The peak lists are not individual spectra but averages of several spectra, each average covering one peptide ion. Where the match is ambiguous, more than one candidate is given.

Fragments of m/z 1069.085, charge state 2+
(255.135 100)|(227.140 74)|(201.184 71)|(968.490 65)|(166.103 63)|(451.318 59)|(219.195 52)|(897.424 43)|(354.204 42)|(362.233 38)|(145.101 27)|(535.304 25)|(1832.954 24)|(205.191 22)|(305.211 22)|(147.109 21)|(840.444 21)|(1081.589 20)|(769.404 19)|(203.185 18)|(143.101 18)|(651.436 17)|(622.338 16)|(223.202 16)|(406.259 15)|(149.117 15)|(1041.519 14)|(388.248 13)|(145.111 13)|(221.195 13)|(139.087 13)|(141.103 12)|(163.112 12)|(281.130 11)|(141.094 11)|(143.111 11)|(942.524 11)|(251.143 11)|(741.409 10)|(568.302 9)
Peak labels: 451.318 is y1 +K[iTRAQ8plex]; 651.436 is y3 +SL; 406.259 is b1 +[iTRAQ8plex]-T; 535.304 is b2 +E; 622.338 is b3 +S; 769.404 is b4 +F; 840.444 is b5 +A; 968.490 is b6 +Q; 1081.589 is b7 +L; 741.409 is a4; 305.211 is cleaved tag
Call: [iTRAQ8plex]-TESFAQLFEESLK[iTRAQ8plex] [99%]
PTMs: an iTRAQ 8-plex tag on the N-terminus and an iTRAQ 8-plex tag on K13 | Matched intensity: 27% | Source protein: Small ribosomal subunit protein bS1 (rpsA, P0AG67) | Protein's organism: Escherichia coli

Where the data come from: This one is from Escherichia coli. These are HCD spectra.